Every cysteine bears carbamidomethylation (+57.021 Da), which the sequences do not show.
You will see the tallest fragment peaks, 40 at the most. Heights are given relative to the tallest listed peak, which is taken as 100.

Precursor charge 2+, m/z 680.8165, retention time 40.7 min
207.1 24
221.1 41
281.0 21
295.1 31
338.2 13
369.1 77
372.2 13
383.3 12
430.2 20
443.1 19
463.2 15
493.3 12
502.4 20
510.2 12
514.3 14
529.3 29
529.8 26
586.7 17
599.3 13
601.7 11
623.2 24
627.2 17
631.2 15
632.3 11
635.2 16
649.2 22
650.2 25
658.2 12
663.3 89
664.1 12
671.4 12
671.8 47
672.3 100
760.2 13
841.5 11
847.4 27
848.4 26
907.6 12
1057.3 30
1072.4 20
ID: STDPISEEAQQR
Match probability: 99%
Elemental formula: C54H89N17O24 | Calculated mass: 1359.6266 Da | Precursor mass error: -6.0 ppm | Explained intensity: 22% | Bond coverage: 6 of 11 | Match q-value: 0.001 | Source protein: Acyl-CoA dehydrogenase (AB1Y20_006556, A0AB34J110) | Location: 436-447 | Observed mass: 1359.618 Da
Matched peaks:
207.1 24 ?
221.1 41 ?
281.0 21 ?
295.1 31 ?
338.2 13 ?
369.1 77 ?
372.2 13 ?
383.3 12 ?
430.2 20 ?
443.1 19 ?
463.2 15 ?
493.3 12 ?
502.4 20 y4
510.2 12 ?
514.3 14 b5
529.3 29 y9²⁺
529.8 26 ?
586.7 17 y10²⁺
599.3 13 ?
601.7 11 ?
623.2 24 ?
627.2 17 ?
631.2 15 y5
632.3 11 ?
635.2 16 ?
649.2 22 ?
650.2 25 ?
658.2 12 ?
663.3 89 ?
664.1 12 ?
671.4 12 ?
671.8 47 p-H2O²⁺
672.3 100 ?
760.2 13 y6
841.5 11 ?
847.4 27 y7
848.4 26 ?
907.6 12 ?
1057.3 30 y9
1072.4 20 ?

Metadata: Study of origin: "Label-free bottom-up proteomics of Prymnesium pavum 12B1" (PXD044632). The sample was prepared from Prymnesium parvum. Conditions of this sample: strain: 12B1; material: lyophilized cell pellet; extract: tryptic peptides (urea/SDS lysate). The digesting enzyme was trypsin. Instrument and fragmentation method: Orbitrap Fusion, CID. Fragment tolerance: 0.5 m/z.